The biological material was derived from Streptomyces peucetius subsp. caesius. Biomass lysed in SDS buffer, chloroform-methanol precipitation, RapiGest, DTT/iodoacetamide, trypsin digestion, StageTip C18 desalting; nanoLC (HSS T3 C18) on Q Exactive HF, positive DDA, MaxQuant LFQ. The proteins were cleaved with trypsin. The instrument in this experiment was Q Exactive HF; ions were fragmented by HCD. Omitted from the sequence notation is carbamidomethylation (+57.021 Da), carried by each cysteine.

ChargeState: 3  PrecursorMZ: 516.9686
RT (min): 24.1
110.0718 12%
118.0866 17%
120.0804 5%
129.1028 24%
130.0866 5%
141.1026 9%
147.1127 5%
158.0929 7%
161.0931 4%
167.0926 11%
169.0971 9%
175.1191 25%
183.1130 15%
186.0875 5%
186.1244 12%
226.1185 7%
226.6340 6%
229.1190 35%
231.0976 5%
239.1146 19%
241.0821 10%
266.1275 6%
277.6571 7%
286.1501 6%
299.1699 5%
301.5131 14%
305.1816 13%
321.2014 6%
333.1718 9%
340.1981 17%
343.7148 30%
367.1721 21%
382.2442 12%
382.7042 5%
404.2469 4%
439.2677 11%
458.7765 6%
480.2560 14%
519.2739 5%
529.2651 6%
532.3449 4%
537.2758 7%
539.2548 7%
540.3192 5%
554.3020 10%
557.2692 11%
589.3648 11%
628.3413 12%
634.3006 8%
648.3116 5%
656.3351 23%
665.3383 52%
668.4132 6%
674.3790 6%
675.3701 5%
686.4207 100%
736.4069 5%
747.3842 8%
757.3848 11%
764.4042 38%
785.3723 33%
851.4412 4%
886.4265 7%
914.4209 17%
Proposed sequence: none found
Precursor neutral mass: 1547.884 Da